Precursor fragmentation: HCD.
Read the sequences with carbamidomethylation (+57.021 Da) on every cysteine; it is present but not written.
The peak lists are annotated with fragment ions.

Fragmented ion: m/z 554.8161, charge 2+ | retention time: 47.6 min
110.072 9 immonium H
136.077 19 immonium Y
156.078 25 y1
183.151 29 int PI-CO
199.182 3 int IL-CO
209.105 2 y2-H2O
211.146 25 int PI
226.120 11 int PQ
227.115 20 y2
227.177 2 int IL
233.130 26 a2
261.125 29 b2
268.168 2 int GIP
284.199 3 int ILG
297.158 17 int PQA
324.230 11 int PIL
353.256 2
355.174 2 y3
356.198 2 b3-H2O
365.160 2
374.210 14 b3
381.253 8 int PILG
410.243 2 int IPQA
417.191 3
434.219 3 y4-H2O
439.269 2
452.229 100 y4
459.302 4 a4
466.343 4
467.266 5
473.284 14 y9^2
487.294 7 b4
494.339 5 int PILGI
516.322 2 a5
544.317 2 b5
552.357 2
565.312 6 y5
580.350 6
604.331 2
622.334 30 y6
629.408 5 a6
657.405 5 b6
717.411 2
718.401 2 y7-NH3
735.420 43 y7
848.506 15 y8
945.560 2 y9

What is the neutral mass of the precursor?
1107.618 Da, from (m/z − 1.00728) × 2.

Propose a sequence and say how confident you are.
YPILGIPQAH [0.99]

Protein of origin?
Mitotic interactor and substrate of PLK1 (MISP, Q8IVT2), residues 7 to 16.

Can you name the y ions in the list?
y1, y2, y3, y4, y5, y6, y7, y8 and y9.

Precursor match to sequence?
Theoretical m/z = 554.8111, thus error = +9.0 ppm.

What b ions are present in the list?
b2, b3, b4, b5 and b6.